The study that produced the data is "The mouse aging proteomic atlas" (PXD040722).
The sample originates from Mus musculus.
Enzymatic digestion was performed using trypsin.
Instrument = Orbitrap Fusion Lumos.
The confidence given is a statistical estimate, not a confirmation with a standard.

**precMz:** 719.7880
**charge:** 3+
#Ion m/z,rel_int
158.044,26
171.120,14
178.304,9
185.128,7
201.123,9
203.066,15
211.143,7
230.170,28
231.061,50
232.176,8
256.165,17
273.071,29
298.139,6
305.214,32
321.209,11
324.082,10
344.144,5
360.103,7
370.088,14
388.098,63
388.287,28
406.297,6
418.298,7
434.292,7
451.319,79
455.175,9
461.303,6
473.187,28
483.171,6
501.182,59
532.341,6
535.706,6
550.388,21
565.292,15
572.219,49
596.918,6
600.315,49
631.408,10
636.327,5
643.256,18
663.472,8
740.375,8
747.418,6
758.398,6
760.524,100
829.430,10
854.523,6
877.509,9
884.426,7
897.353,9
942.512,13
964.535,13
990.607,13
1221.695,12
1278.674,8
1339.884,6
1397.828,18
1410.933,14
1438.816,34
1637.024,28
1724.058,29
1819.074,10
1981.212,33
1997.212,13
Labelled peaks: 451.32 y1 +K[TMTpro] | 550.39 y2 +V | 663.47 y3 +L | 760.52 y4 +P | 596.92 y5^2 +K[TMTpro] | 1339.88 y6 +F | 1410.93 y7 +A | 418.30 b1 +[TMTpro]-I | 747.42 b4 +SP[Oxidation]E | 1397.83 b7 +AFK[TMTpro] | 434.29 y1-NH3 | 305.21 cleaved tag
Candidate: [TMTpro]-ISP[Oxidation]EAFK[TMTpro]PLVK[TMTpro] - 70%
Neutral mass: 2156.342 Da